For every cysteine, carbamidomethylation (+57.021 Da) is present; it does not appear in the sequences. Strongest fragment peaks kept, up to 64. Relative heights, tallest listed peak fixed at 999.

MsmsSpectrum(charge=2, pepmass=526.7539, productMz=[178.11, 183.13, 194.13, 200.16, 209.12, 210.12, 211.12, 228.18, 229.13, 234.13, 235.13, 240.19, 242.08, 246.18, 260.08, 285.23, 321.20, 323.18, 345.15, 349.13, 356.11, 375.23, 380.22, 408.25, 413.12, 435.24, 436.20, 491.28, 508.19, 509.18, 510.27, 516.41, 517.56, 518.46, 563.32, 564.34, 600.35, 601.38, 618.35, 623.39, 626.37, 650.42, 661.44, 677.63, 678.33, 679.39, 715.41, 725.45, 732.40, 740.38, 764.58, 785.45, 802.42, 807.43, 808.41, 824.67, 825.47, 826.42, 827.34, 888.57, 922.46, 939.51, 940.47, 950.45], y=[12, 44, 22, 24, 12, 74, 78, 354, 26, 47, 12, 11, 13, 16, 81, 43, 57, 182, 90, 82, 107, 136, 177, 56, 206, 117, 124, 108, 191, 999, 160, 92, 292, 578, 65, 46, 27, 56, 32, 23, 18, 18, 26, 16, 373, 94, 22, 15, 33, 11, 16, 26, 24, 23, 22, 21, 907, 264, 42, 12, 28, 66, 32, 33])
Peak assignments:
200.16	a_2
210.12	b_2-18
211.12	b_2-17
228.18	b_2
234.13	y_2
321.20	y_3
375.23	b_3
413.12	y_7(2+)
435.24	y_4
517.56	parent-18(2+)
563.32	y_5
600.35	b_5-18
601.38	b_5-17
618.35	b_5
678.33	y_6
679.39	y_6 iso1
715.41	b_6-17
732.40	b_6
802.42	b_7-17
807.43	y_7-18
825.47	y_7
826.42	y_7 iso1
922.46	y_8-17
939.51	y_8
940.47	y_8 iso1
Candidate: LNFN[Deamidated]QNSSK (low); alternatively LNFNQ[Deamidated]NSSK (very low); alternatively LNFNQN[Deamidated]SSK (very low)
Too few site-determining ions to place the modification firmly.
Source protein: SWI/SNF complex subunit SWI3 (SWI3, P32591)
Position in protein: 727-735
Taxon: Saccharomyces cerevisiae
Precursor neutral mass: 1051.493 Da

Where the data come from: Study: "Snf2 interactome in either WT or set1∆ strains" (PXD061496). The specimen is from Saccharomyces cerevisiae. The study asks whether the histone H3K4 methyltransferase complex SET1C/COMPASS interacts with and methylates the SWI/SNF remodeler subunit Snf2 in vivo. GFP-tagged Snf2 was affinity-purified with GFP nanobodies from wild-type and set1 deletion yeast strains (three biological replicates each, plus untagged controls), and co-purifying proteins and modifications were identified by LC-MS/MS. Experimental condition: material: Snf2-GFP affinity purification; extract: GFP nanobody pull-down, in-gel trypsin digest. The peptides result from digestion with trypsin. Acquired on Orbitrap Fusion. Expect fragment mass errors of up to 0.5 m/z.